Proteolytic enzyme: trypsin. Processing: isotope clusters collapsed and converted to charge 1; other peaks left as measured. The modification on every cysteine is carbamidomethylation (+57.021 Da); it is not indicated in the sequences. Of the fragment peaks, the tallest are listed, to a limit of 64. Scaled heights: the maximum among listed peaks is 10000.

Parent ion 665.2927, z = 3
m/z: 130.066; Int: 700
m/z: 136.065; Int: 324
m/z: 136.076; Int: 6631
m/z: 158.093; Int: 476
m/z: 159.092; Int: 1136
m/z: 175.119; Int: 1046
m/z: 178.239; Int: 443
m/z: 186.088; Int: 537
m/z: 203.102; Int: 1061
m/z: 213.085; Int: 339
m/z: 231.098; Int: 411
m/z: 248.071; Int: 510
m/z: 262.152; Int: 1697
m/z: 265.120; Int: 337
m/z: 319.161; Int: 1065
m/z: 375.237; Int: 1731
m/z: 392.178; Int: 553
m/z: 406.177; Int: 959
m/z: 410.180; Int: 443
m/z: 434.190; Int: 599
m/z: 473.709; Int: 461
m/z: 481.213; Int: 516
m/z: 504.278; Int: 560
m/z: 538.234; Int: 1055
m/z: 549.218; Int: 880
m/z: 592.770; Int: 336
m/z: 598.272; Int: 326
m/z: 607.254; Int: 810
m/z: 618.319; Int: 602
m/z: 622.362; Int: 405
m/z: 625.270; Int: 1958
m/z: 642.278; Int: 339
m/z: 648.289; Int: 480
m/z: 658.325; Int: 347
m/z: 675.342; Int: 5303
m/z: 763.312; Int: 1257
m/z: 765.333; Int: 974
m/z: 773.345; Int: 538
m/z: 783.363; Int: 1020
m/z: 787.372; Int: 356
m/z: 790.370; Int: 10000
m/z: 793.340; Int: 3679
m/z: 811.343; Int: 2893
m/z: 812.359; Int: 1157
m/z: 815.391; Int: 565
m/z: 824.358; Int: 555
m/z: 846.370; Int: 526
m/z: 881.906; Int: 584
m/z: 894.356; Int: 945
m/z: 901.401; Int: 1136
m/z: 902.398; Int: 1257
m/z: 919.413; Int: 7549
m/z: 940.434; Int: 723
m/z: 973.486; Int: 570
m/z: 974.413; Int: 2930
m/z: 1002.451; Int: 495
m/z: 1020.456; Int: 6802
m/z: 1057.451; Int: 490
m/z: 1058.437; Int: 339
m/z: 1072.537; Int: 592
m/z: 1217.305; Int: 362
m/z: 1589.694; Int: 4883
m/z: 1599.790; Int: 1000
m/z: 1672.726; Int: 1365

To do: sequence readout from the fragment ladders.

Given a precursor m/z of 665.2927 and a charge of 3+, the neutral mass equals 1992.856 Da.

y series, reading in from the C-terminus, initial value water plus a proton (19.018):
y1 175.119: +156.101 = R
y2 262.152: +87.033 = S
y3 375.237: +113.085 = L/I
y4 504.278: +129.041 = E
y5 618.319: +114.041 = N
y6 675.342: +57.023 = G
y7 790.370: +115.028 = perhaps D
y8 919.413: +129.043 = E
y9 1020.456: +101.043 = T
Beyond the last y ion, up to the whole peptide (MH+): 973.41 = an open gap

b series, N-terminal end first, starting from the mass of a proton (1.007):
b2 186.088: +185.081 = a gap that fits A + N, or G + Q (order open)
b4 410.180: +224.092 = a gap that fits H + S (order open)
b5 481.213: +71.033 = A
b6 538.234: +57.021 = G
b7 625.270: +87.036 = S
b8 811.343: +186.073 = W
b9 974.413: +163.070 = Y

Combined: [gap 185.081][gap 224.092]AGSWYTE[gap 115.028]GNELSR. These steps give only the mass of each gap. I and L are not distinguished.

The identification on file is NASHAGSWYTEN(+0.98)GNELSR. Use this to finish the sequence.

The gap of 185.081 is NA, calculated 185.080.
The gap of 224.092 is SH, calculated 224.091.
The gap of 115.028 is N(+0.98), calculated 115.027.
The whole peptide comes to 1992.856 Da, against 1992.856 measured.

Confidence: 99%
Peak assignments: 175.119: y1, 262.152: y2, 375.237: y3, 504.278: y4, 618.319: y5, 675.342: y6, 790.370: y7, 919.413: y8, 1020.456: y9, 186.088: b2, 410.180: b4, 481.213: b5, 538.234: b6, 625.270: b7, 811.343: b8, 406.177: b8++, 974.413: b9, 658.325: y6-NH3, 773.345: y7-NH3, 901.401: y8-H2O, 902.398: y8-NH3, 1002.451: y9-H2O, 607.254: b7-H2O, 793.340: b8-H2O, 1057.451: b10-H2O, 1058.437: b10-NH3, 158.093: a2, 203.102: int. TE-CO, 213.085: int. TE-H2O, 231.098: int. TE, 265.120: int. YT, 136.076: Imm-Y, 159.092: Imm-W